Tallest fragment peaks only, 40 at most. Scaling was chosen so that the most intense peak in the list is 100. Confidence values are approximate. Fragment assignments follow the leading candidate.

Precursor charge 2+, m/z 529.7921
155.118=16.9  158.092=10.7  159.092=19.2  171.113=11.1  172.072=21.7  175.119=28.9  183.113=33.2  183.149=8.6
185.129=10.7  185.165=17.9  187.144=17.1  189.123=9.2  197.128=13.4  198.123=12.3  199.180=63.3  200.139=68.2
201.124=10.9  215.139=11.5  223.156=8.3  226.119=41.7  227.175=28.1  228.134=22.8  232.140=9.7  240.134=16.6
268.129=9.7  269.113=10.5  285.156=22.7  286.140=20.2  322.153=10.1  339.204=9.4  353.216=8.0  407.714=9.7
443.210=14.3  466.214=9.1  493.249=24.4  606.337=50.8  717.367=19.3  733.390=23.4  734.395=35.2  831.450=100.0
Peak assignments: 175.119 y1 +R; 232.140 y2 +G; 493.249 y4 +NF; 606.337 y5 +I; 734.395 y6 +Q; 831.450 y7 +P; 228.134 b2 +NL; 158.092 y1-NH3; 717.367 y6-NH3; 407.714 y7-NH3++; 200.139 a2; 198.123 int PQ-CO; 226.119 int PQ; 339.204 int LPQ
First choice: NLPQINFGR - 0.99
Calculated monoisotopic mass: 1057.5669 Da
Precursor mass error: +2.6 ppm
Share of listed intensity explained: 50%
Taxon: Madurella mycetomatis
Neutral mass: 1057.570 Da
Stretches of unproven order: N1-L2, N6-F7

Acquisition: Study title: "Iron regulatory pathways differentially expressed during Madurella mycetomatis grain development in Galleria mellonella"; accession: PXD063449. The sample is from Madurella mycetomatis. The sample: strain: MM55; material: mycelia; treatment: iron limitation; time: 7 days; medium: iron-deplete yeast nitrogen base with glucose and glutamine, pH 6.5; extract: SDS lysate, FASP tryptic digest. Digested with trypsin. MS2 spectra: HCD, acquired on Q Exactive.